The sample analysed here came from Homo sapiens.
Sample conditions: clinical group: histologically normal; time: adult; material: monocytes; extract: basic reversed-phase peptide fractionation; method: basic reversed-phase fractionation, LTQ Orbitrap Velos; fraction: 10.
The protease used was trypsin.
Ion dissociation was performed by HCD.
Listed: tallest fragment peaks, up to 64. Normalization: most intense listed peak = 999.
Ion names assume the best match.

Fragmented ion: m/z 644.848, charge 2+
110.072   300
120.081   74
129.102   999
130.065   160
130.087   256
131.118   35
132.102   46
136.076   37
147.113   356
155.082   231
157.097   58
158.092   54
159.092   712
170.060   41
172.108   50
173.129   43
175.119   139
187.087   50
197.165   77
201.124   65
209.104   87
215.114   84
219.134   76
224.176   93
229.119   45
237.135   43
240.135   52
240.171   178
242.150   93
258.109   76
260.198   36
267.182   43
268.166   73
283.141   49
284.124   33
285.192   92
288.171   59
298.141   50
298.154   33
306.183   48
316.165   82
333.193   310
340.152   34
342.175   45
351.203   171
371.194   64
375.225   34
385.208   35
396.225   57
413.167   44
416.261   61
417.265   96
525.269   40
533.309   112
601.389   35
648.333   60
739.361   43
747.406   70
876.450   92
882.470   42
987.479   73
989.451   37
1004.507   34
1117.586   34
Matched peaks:
mz,ion
147.113,y1
333.193,y2
533.309,y4
648.333,y5
747.406,y6
876.450,y7
1004.507,y8
1117.586,y9
172.108,b1
285.192,b2
129.102,y1-18
130.087,y1-17
316.165,y2-17
987.479,y8-17
267.182,b2-18
268.166,b2-17
396.225,b3-17
525.269,b4-17
739.361,b6-17
371.194,int(LQE)
159.092,W immonium
Candidates, best first:
#1 [Carbamyl]-KLQEVDSLWK [very high]
Modified residues: carbamylation on the N-terminus
Elemental formula: C58H93N15O18
Theoretical neutral mass: 1287.6823 Da
Cleavages seen: 8 of 9